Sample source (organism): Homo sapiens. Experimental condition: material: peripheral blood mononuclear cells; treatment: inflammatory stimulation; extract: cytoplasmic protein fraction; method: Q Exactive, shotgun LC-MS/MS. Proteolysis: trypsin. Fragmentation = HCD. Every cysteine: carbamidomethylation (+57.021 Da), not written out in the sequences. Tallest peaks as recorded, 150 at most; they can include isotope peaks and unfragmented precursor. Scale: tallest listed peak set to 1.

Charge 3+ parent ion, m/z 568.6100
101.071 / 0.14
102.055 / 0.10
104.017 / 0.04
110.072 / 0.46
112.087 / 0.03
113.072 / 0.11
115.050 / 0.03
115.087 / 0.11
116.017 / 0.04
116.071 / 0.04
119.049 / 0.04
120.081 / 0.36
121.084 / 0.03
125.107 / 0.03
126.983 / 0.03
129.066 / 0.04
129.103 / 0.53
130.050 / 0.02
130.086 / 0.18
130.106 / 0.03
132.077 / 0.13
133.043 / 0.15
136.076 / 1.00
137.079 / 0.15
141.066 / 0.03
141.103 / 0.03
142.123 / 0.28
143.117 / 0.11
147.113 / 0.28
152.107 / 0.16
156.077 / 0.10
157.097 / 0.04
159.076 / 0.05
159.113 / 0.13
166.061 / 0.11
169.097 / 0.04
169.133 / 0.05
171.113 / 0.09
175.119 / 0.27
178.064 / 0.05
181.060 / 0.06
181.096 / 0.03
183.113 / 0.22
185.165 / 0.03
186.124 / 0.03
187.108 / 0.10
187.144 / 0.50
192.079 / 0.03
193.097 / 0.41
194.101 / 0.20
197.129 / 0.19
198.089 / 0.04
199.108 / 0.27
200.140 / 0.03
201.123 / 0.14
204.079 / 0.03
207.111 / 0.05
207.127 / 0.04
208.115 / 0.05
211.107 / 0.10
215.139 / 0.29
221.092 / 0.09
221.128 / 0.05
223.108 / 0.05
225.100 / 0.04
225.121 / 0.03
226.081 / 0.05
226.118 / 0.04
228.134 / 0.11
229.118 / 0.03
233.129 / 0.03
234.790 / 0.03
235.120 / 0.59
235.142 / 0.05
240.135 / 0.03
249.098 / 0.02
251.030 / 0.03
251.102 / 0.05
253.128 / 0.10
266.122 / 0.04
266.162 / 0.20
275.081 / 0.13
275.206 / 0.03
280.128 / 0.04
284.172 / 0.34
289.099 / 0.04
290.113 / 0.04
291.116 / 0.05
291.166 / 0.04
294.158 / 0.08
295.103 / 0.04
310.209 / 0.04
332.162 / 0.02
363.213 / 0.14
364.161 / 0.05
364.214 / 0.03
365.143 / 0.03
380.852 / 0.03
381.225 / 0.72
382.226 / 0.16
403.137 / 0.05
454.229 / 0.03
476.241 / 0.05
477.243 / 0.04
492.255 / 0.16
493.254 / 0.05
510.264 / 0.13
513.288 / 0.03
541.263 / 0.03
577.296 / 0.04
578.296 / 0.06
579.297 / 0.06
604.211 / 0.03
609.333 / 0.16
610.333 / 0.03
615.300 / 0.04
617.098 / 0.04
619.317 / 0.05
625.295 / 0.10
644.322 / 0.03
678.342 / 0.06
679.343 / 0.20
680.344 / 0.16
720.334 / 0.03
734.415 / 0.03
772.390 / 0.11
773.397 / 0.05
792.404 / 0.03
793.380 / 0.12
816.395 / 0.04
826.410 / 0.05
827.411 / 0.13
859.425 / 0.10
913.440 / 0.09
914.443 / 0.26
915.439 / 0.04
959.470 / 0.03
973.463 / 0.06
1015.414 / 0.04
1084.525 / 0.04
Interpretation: LTLNCQNSYVEPHK via the M+1 peak (weak, 55%); or LTLN(+0.98)CQNSYVEPHK (very weak, 20%); or LTLNCQ(+0.98)NSYVEPHK (very weak, 15%)
From protein: Maspardin (SPG21, Q9NZD8); Species: Homo sapiens
Fragment ions for the leading candidate:
- 136.08: Imm-Y
- 381.23: y3
- 129.10: y1-H2O
- 187.14: a2
- 110.07: Imm-H
- 284.17: y2
- 215.14: b2
- 147.11: y1
- 266.16: y2-H2O
- 197.13: b2-H2O
- 130.09: y1-NH3
- 609.33: y5
- 382.23: y3 isotope
- 492.26: y4-H2O
- 133.04: Imm-C(cam)
- 137.08: Imm-Y isotope
- 363.21: y3-H2O
- 101.07: Imm-Q
- 510.26: y4
- 772.39: y6
- 102.06: Imm-E
- 859.43: y7
- 973.46: y8
- 364.16: internal-EPH
- 493.25: y4-H2O isotope
- 773.40: y6 isotope
- 403.14: internal-NCQ
- 310.21: b3-H2O
- 1084.53: y9-NH3
- 130.11: y1-H2O isotope
- 365.14: internal-NSY
- 364.21: y3-H2O isotope
- 610.33: y5 isotope